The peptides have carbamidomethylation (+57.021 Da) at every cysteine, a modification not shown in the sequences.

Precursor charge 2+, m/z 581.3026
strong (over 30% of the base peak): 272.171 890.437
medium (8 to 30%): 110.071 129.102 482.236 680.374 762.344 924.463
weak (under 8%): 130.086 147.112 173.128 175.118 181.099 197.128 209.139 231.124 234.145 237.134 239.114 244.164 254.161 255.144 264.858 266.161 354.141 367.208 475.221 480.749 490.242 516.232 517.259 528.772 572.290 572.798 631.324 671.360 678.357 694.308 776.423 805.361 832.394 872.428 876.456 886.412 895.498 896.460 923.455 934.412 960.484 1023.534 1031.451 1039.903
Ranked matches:
* KHTDPVPDPR [99%]
Modified residues: none | Molecular formula: C50H80N16O16 | Theoretical neutral mass: 1160.5938 Da | Error: -2.7 ppm | Share of listed intensity explained: 63% | Backbone bonds with an ion: 7 of 9 | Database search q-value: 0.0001 | Protein: Sarcoplasmic/endoplasmic reticulum calcium ATPase 2 (ATP2A2, P16615) | Position in protein: 189-198 | Precursor neutral mass: 1160.591 Da | Cleavage: one end was not made by the enzyme
Explained peaks: 272.171: y2, 890.437: b8, 680.374: y6, 482.236: b4, 110.071: imm H, 175.118: y1, 266.161: b2, 572.798: precursor-NH3++, 872.428: b8-H2O, 354.141: HTD internal, 678.357: b6, 517.259: y9++, 255.144: y2-NH3, 239.114: HT internal, 254.161: y2-H2O, 367.208: b3, 197.128: PV internal

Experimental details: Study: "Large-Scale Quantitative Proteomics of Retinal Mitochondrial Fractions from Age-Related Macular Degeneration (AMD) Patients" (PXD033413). Organism(s): Homo sapiens. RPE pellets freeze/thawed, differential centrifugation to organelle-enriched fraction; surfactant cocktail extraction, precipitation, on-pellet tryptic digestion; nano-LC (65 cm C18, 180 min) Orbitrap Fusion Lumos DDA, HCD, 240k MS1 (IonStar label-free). Sample conditions: material: retinal pigment epithelium, organelle-enriched fraction; clinical group: early AMD (Minnesota Grading System stage 2). The protease used was trypsin. Measured on Orbitrap Fusion Lumos.